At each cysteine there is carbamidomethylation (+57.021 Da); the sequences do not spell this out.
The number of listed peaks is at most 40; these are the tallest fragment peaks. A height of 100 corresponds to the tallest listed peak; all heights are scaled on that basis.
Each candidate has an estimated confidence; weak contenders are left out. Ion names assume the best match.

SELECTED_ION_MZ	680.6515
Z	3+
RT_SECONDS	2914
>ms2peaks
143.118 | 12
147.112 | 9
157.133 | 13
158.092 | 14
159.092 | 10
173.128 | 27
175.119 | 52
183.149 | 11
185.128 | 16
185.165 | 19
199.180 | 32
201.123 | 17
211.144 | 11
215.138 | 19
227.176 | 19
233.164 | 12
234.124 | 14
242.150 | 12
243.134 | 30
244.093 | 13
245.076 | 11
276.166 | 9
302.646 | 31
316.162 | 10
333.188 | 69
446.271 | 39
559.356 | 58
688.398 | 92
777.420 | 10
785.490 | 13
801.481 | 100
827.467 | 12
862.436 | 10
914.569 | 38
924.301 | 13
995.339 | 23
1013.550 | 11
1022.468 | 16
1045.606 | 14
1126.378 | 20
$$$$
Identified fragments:
m/z 158.092: y1-NH3
m/z 175.119: y1
m/z 199.180: internal-II-CO
m/z 215.138: internal-IE-CO
m/z 227.176: internal-II
m/z 243.134: internal-IE
m/z 245.076: internal-DE
m/z 276.166: y2
m/z 316.162: y3-NH3
m/z 333.188: y3
m/z 446.271: y4
m/z 559.356: y5
m/z 688.398: y6
m/z 801.481: y7
m/z 914.569: y8
m/z 924.301: b9
m/z 995.339: b10
m/z 1045.606: y9
m/z 1126.378: b11
Proposed sequence: AMDGM[+15.9949]GTDEAMIIEILGTR [55%]; or AM[+15.9949]DGMGTDEAMIIEILGTR [45%]
Protein: Annexin (EmuJ_000041200, A0A087VWP5); Precursor neutral mass: 2038.933 Da

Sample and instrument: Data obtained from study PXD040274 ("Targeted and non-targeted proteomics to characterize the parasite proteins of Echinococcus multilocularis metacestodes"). The origin of the sample is Echinococcus multilocularis. Sample conditions: material: metacestode vesicle tissue; method: nanoLC C18, Q Exactive, data-dependent label-free. The protease here was trypsin. Fragmentation was done with HCD.